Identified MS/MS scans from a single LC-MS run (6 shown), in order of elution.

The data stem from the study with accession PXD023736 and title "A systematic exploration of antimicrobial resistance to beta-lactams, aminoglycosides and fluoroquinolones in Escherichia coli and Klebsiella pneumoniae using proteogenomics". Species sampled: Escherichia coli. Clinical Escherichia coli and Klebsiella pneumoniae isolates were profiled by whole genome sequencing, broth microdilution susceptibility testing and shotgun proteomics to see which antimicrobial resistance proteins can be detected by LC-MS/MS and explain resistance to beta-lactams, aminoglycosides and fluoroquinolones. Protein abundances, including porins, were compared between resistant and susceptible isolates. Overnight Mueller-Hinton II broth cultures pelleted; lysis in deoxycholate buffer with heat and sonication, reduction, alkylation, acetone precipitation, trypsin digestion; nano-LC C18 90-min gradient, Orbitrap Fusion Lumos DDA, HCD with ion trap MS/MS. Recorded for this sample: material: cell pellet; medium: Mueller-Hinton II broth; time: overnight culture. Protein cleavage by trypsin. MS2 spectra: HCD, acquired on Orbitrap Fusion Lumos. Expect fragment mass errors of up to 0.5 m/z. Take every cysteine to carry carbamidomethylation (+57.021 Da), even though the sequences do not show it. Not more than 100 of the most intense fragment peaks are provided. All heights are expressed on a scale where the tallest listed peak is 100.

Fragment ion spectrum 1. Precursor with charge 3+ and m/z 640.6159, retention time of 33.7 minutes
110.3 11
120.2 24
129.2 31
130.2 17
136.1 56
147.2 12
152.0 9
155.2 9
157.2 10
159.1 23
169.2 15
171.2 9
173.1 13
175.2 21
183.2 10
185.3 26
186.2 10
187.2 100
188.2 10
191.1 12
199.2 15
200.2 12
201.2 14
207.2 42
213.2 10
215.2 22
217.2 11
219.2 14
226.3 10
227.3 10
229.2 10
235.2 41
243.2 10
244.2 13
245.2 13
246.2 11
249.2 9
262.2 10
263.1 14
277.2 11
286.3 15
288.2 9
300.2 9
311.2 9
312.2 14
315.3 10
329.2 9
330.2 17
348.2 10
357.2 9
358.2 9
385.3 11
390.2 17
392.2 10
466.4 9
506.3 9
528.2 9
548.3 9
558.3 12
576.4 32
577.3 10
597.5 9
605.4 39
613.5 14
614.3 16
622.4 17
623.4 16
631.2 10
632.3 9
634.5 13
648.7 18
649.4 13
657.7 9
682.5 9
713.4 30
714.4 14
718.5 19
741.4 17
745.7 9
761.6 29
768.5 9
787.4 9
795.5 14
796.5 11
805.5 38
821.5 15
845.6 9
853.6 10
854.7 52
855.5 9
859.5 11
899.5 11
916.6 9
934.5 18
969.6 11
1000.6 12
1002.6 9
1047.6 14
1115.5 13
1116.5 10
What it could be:
1. TLDEM[+15.9949]AQDTWHWQSR | near certain, 99%
Cleavages seen: 11 of 14
Protein's organism: Escherichia coli
Assigned peaks:
- 157.2: y1-H2O
- 159.1: imm(W)
- 175.2: y1
- 187.2: a2
- 215.2: b2
- 244.2: y2-H2O
- 245.2: y2-NH3
- 262.2: y2
- 312.2: b3-H2O
- 330.2: b3
- 390.2: y3
- 558.3: y8++ or y4-H2O
- 576.4: y4
- 577.3: y4 isotope
- 622.4: y9++
- 713.4: y5
- 714.4: y5 isotope
- 805.5: b7
- 853.6: y13++
- 899.5: y6
- 1000.6: y7
- 1115.5: y8
- 1116.5: y8 isotope

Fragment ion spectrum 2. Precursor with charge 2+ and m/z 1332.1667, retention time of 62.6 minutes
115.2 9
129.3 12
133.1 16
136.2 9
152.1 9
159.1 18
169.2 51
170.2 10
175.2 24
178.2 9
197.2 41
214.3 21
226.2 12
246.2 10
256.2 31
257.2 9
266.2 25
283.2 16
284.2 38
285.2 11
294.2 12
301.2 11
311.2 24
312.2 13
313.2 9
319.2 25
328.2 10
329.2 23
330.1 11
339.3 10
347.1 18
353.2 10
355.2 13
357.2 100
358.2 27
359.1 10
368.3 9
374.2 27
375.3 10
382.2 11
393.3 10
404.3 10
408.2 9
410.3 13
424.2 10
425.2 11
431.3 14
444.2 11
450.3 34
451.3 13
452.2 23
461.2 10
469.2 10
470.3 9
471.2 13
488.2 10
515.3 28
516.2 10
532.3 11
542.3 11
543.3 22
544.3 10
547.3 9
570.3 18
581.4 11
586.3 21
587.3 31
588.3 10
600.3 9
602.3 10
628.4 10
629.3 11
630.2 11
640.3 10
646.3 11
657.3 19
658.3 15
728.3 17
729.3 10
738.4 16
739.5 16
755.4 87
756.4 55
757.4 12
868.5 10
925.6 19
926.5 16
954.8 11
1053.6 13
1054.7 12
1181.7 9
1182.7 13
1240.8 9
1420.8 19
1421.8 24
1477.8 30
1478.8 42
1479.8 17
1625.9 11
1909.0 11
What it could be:
1. GGVPVCWPWFGPAAQQGLPAHGFAR | very likely, 90%
Cleavages seen: 18 of 24
Protein's organism: Escherichia coli
Assigned peaks:
- 115.2: b2
- 159.1: imm(W)
- 175.2: y1
- 214.3: b3
- 246.2: y2
- 283.2: a4
- 311.2: b4
- 382.2: a5
- 393.3: y3
- 410.3: b5
- 450.3: y4
- 451.3: y4 isotope
- 542.3: a6
- 570.3: b6
- 587.3: y5
- 588.3: y5 isotope
- 640.3: y6-H2O
- 728.3: a7
- 738.4: b7-H2O or y7-NH3
- 755.4: y7
- 868.5: y8
- 925.6: y9
- 954.8: y18++
- 1053.6: y10
- 1181.7: y11
- 1420.8: y14
- 1477.8: y15
- 1909.0: b18

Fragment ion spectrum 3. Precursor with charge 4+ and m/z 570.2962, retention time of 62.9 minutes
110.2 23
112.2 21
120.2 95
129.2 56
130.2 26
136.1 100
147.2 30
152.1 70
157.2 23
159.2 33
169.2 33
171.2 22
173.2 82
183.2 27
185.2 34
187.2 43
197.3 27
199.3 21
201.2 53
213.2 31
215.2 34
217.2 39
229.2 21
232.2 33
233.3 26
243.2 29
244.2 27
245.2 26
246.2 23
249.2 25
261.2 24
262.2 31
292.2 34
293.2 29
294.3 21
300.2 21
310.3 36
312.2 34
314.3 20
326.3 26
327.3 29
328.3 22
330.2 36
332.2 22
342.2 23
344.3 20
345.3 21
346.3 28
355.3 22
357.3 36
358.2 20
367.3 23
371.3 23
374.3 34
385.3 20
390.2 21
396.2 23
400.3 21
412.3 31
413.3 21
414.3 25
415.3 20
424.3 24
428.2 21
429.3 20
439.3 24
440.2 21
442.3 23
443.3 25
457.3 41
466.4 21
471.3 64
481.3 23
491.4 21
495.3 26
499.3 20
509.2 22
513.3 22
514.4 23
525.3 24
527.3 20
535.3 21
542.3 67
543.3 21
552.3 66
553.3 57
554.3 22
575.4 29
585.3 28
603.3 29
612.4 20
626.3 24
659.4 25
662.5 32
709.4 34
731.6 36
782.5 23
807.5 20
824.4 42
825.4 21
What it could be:
1. TVLFAALTGSLENHPDGFNFK | near certain, 99%
Cleavages seen: 6 of 20
Assigned peaks:
- 110.2: imm(H)
- 120.2: imm(F)
- 129.2: y1-H2O
- 147.2: y1
- 173.2: a2
- 201.2: b2
- 314.3: b3
- 481.3: b10++ or y8++
- 585.3: b6-H2O
- 612.4: y5
- 659.4: y11++ or b13++
- 731.6: y13++
- 824.4: y7
- 825.4: y7 isotope

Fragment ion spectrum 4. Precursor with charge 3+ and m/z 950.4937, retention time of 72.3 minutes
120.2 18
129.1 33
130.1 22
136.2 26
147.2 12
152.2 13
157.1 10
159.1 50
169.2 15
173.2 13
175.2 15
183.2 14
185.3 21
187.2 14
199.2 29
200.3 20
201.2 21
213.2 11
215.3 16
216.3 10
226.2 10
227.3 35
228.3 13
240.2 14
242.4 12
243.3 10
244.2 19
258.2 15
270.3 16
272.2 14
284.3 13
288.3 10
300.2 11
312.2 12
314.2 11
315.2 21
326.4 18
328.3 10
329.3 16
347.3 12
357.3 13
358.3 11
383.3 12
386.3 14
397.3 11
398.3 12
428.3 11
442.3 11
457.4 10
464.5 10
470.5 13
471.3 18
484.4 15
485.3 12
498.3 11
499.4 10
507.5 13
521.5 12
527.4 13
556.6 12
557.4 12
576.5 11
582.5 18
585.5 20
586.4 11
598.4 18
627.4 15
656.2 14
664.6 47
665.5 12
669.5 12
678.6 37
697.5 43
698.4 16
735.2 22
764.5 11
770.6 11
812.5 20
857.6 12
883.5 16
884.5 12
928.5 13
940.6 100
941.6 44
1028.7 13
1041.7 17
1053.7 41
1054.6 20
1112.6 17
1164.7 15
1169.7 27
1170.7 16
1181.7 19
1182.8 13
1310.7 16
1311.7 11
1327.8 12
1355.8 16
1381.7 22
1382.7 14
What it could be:
1. DKTDRIQALAGWIAEQIGADVNHATR | near certain, 99%
Cleavages seen: 20 of 25
Protein's organism: Escherichia coli
Assigned peaks:
- 159.1: imm(W)
- 173.2: b3++
- 175.2: y1
- 226.2: b2-H2O
- 227.3: b2-NH3
- 244.2: b2
- 258.2: y2-H2O
- 329.3: y3-H2O
- 347.3: y3
- 442.3: y8++ or b4-H2O
- 484.4: y4
- 521.5: b9++
- 585.5: b11++
- 598.4: y5
- 678.6: b12++
- 697.5: y6
- 698.4: y6 isotope
- 735.2: b13++
- 770.6: b14++
- 812.5: y7
- 857.6: b7
- 883.5: y8
- 884.5: y8 isotope
- 928.5: b8
- 940.6: y9
- 941.6: y9 isotope
- 1041.7: b9
- 1053.7: y10
- 1054.6: y10 isotope
- 1112.6: b10
- 1164.7: y11-NH3
- 1169.7: b11
- 1170.7: b11 isotope
- 1181.7: y11
- 1182.8: y11 isotope
- 1310.7: y12
- 1311.7: y12 isotope
- 1327.8: a12
- 1355.8: b12
- 1381.7: y13
- 1382.7: y13 isotope

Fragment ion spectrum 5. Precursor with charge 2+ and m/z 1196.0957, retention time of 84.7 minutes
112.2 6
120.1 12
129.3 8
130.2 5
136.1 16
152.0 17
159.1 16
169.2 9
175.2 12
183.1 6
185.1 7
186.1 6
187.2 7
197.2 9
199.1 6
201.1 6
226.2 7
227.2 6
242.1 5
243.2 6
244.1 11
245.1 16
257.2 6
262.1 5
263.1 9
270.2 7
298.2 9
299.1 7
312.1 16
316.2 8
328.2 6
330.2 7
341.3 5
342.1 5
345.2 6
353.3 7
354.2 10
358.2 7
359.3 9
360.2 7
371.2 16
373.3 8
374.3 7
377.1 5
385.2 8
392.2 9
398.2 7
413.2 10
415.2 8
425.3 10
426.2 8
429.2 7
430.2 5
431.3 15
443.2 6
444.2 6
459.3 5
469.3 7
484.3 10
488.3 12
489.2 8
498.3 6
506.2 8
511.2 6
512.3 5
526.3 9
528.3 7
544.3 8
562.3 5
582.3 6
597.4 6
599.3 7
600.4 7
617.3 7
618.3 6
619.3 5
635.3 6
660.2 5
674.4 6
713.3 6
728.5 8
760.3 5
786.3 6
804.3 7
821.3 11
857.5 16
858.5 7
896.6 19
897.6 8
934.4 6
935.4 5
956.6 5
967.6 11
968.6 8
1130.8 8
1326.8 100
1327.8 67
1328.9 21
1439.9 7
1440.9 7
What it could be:
1. ENFDEWMIPVYAPAPFIPVR | near certain, 99%
Cleavages seen: 13 of 19
Protein's organism: Escherichia coli
Assigned peaks:
- 120.1: imm(F)
- 136.1: imm(Y)
- 159.1: imm(W)
- 175.2: y1
- 226.2: b2-H2O
- 244.1: b2
- 257.2: y2-NH3
- 353.3: y3-H2O
- 354.2: y3-NH3
- 371.2: y3
- 373.3: b3-H2O
- 484.3: y4
- 488.3: b4-H2O
- 506.2: b4
- 617.3: b5-H2O
- 635.3: b5
- 728.5: y6
- 804.3: b6-NH3
- 821.3: b6
- 896.6: y8
- 897.6: y8 isotope
- 934.4: b7-H2O
- 967.6: y9
- 968.6: y9 isotope
- 1130.8: y10
- 1326.8: y12
- 1327.8: y12 isotope
- 1439.9: y13
- 1440.9: y13 isotope

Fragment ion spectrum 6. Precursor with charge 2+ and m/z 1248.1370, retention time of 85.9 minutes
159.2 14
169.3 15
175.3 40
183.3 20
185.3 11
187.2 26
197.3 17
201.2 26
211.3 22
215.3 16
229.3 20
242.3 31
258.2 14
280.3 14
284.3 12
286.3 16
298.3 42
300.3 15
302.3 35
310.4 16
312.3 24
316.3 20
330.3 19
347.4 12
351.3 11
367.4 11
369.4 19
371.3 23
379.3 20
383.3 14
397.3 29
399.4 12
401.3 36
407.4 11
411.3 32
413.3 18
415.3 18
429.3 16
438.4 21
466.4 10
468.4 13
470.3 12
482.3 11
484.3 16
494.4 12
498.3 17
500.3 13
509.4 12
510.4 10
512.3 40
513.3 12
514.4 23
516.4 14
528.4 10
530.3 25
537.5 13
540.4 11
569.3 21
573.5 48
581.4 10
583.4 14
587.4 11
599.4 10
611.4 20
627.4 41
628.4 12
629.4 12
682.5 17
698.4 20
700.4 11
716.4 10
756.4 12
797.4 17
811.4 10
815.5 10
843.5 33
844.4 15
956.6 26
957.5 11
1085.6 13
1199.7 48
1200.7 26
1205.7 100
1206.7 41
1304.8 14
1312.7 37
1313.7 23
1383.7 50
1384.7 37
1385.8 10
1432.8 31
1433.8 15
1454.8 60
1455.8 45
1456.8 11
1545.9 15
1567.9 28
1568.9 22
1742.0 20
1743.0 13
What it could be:
1. EVSVDVDALLAAINEISESEVHR | near certain, 98%
Cleavages seen: 20 of 22
Protein's organism: Escherichia coli
Assigned peaks:
- 175.3: y1
- 201.2: a2
- 211.3: b2-H2O
- 229.3: b2
- 312.3: y2
- 316.3: b3
- 397.3: b4-H2O
- 411.3: y3
- 415.3: b4
- 512.3: b5-H2O
- 513.3: b5-H2O isotope
- 530.3: b5
- 540.4: y4
- 611.4: b6-H2O
- 627.4: y5
- 628.4: y5 isotope
- 629.4: b6
- 716.4: a7
- 756.4: y6
- 797.4: b8-H2O
- 815.5: b8
- 843.5: y7
- 844.4: y7 isotope
- 956.6: y8
- 957.5: y8 isotope
- 1085.6: y9
- 1199.7: y10
- 1200.7: y10 isotope
- 1312.7: y11
- 1313.7: y11 isotope
- 1383.7: y12
- 1384.7: y12 isotope
- 1454.8: y13
- 1455.8: y13 isotope
- 1567.9: y14
- 1568.9: y14 isotope